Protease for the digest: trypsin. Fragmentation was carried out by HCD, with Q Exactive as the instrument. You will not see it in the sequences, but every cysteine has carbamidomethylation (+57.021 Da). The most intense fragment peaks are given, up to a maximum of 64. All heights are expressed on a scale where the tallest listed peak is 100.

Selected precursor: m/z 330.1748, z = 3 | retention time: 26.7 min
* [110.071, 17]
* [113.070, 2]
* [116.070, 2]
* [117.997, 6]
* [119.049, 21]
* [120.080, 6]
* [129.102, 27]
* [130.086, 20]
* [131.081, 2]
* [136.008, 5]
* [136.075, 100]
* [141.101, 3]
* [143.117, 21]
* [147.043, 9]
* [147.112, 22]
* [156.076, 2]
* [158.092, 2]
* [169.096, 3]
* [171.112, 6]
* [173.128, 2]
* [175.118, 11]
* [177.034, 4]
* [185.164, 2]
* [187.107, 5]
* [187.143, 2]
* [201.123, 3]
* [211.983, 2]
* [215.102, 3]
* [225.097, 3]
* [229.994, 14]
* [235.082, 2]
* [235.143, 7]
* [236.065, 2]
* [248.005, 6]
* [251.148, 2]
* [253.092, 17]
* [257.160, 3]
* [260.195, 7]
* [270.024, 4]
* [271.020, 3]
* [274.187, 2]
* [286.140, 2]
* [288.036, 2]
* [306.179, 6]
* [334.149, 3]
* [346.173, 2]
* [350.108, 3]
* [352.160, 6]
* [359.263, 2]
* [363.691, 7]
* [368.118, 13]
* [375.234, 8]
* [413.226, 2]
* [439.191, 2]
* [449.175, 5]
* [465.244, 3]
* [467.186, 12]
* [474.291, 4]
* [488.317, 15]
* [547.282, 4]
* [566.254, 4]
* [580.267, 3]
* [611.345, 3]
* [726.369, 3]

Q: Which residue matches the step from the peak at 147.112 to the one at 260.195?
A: The gap amounts to 113.083; the matching residue is leucine or isoleucine (L/I) at residue mass 113.084.

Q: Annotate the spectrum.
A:
m/z 147.11: y1
m/z 260.20: y2
m/z 359.26: y3
m/z 474.29: y4
m/z 611.35: y5
m/z 306.18: y5^2
m/z 726.37: y6
m/z 363.69: y6^2
m/z 413.23: y7^2
m/z 129.10: y1-H2O
m/z 130.09: y1-NH3
m/z 235.14: a2
m/z 187.11: VD-CO internal
m/z 215.10: VD internal
m/z 225.10: DH-CO internal
m/z 253.09: DH internal
m/z 352.16: VDH internal
m/z 368.12: DHD internal
m/z 465.24: HDVL internal
m/z 467.19: VDHD internal
m/z 110.07: imm H
m/z 136.08: imm Y

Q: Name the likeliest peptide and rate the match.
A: YVDHDVLK
Match confidence: firm
Other possibilities: none

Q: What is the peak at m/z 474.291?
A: The ion y4 accounts for m/z 474.291: the last 4 residues (DVLK), charge 1+.

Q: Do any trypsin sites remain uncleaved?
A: It has none.

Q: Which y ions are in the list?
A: y1, y2, y3, y4, y5, y6 and y7.

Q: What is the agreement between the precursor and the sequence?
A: The error is 0.0 ppm relative to the theoretical m/z of 330.1748.